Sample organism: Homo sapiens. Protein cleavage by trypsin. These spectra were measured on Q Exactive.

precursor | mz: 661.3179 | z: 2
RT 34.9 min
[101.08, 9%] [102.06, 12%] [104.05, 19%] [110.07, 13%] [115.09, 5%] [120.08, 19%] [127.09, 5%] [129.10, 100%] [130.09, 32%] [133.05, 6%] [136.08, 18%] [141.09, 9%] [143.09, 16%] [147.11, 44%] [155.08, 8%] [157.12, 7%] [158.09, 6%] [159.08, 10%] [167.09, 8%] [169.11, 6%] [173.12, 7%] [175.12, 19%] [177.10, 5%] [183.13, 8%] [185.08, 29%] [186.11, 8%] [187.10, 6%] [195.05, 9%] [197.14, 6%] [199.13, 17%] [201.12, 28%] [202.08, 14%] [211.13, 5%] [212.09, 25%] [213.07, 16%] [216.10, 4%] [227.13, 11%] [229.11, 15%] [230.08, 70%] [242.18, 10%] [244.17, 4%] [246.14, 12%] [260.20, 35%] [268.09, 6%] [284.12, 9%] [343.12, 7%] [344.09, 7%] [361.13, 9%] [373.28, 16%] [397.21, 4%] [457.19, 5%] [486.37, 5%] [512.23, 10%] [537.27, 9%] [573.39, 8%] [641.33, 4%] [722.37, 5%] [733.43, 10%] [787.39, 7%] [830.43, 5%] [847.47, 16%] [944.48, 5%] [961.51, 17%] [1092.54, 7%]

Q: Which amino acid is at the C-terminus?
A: Lysine (K).

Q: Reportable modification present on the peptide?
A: Yes, it is modified: carbamidomethylation on C6.

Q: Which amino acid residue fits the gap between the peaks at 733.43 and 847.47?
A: Subtraction gives 114.04, which matches the residue mass of asparagine (N) (114.04).

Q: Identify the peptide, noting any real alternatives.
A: DNMNNC[+57.0215]SLILK, 99%

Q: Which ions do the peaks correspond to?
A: imm. M 104.05, y_1-H2O 129.10, y_1 147.11, a_2 202.08, b_2 230.08, y_2 260.20, b_3-NH3 344.09, y_3 373.28, y_4 486.37, y_5 573.39, y_6 733.43, y_7 847.47, y_8-NH3 944.48, y_8 961.51

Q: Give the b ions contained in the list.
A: b2.